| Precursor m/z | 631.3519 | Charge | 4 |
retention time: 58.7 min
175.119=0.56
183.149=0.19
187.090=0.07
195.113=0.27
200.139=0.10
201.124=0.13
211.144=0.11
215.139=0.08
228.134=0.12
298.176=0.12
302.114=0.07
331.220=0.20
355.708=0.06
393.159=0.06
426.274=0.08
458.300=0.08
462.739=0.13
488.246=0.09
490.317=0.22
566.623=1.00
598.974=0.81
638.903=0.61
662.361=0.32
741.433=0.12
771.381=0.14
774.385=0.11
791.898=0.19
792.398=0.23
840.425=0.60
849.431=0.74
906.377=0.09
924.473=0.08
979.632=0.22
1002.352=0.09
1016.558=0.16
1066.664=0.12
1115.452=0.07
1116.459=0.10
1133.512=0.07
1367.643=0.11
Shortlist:
1. LDSENSPYLNLPISPPAKKPLTK 90%
Theoretical neutral mass: 2521.3792 Da | Cleavages seen: 6 of 22 | Precursor neutral mass: 2521.378 Da | Order taken from the database: L1-Y8, L9-N10, P12-I13, P15-K19, P20-K23
Labelled peaks: a2 (201.12), y12³⁺ (426.27), y4 (458.30), y9²⁺ (490.32), y12²⁺ (638.90), b8 (906.38), y9 (979.63), y10 (1066.66), b10 (1133.51)

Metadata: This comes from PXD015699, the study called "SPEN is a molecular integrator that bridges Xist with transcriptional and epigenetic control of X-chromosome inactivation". The sample was taken from Mus musculus. Sample details: material: nuclear extract; extract: GFP-trap immunoprecipitate. Enzyme: trypsin. Mass spectrometer: Q Exactive HF-X. Fragmentation method: HCD.